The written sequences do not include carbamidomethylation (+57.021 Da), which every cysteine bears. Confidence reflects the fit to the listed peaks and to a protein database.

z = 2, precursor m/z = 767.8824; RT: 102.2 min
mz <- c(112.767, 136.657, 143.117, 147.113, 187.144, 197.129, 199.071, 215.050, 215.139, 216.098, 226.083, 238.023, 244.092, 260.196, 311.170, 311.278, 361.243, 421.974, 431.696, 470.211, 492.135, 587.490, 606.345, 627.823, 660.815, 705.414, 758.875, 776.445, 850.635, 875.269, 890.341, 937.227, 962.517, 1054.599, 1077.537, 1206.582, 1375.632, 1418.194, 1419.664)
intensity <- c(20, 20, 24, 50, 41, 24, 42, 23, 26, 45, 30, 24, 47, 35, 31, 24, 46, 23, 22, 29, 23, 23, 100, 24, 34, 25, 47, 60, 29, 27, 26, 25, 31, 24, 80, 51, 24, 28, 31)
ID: LTNEN(+0.98)GEAVSSATLK, near certain
Molecular formula: C63H107N17O27 | Calculated mass: 1533.7522 Da | Precursor mass error: -1.3 ppm | Intensity explained: 60% | Residues the ladder does not order: L1-T2, G6-E7, S10-A12
Fragment assignments:
y(1) 147.11
a(2) 187.14
b(2)-18 197.13
b(2) 215.14
int. TN 216.10
int. NE-18 226.08
int. NE 244.09
y(2) 260.20
b(3)-18 311.17
y(3) 361.24
y(6) 606.35
y(13)(2+) 660.82
y(7) 705.41
prec-18(2+) 758.88
y(8) 776.45
y(10) 962.52
y(11) 1077.54
y(12) 1206.58

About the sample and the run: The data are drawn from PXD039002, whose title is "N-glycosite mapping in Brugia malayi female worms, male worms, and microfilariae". The biological material was derived from Brugia malayi. The sample: material: whole worms; time: adult male; treatment: PNGase F deglycosylation in 18O water; extract: total tryptic peptides (no enrichment). Cleaved with trypsin. Analysis was carried out on Q Exactive.